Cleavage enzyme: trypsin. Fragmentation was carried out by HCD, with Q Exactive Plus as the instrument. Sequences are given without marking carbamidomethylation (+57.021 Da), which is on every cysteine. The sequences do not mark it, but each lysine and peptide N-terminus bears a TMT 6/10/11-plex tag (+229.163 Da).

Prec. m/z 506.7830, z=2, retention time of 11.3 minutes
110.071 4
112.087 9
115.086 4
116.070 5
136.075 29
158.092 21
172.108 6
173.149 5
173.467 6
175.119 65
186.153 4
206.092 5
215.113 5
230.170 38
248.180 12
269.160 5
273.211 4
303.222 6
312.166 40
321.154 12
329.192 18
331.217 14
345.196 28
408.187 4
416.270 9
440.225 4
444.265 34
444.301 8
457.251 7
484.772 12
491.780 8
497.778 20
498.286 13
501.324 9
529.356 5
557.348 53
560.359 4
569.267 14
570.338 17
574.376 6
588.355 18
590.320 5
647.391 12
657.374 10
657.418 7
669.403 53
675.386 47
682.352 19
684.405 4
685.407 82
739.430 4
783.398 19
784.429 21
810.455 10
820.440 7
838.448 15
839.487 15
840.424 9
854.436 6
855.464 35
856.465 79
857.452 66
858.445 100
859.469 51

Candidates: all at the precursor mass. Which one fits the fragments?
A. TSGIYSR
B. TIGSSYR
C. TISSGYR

Pick B, TIGSSYR. Matched b and y ions per candidate: 5 for A, 9 for B and 7 for C.

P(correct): 99%
Interpreted peaks: immonium R-NH3 at 112.087; immonium Y at 136.075; y1-NH3 at 158.092; y1 at 175.119; intact tag at 230.170; a1 at 303.222; y2-NH3 at 321.154; b1 at 331.217; y3-NH3 at 408.187; b2 at 444.301; parent-H2O 2+ at 497.778; b3 at 501.324; a4 at 560.359; y5 at 569.267; b4 at 588.355; a5 at 647.391; b5-H2O at 657.374; b5 at 675.386; y6 at 682.352; a6 at 810.455; b6-H2O at 820.440; b6 at 838.448